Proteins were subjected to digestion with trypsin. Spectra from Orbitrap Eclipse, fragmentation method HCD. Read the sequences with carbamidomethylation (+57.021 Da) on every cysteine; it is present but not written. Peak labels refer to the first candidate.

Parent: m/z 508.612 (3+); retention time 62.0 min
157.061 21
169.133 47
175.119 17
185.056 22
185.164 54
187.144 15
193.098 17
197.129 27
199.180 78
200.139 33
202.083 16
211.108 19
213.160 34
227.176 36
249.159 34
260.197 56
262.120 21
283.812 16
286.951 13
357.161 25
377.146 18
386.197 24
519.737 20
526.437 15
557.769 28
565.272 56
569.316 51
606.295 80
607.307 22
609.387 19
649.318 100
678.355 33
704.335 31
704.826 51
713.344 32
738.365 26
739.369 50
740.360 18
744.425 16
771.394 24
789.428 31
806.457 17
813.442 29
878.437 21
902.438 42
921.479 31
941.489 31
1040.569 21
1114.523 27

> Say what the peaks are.
260.197 [y2 +IK], 813.442 [y7], 941.489 [y8 +Q], 1040.569 [y9 +V], 569.316 [y10^2+ +P], 227.176 [b2 +IL], 199.180 [a2]

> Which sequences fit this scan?
ILCPVQTSHIDIK - 99%

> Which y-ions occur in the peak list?
y2, y7, y8, y9 and y10.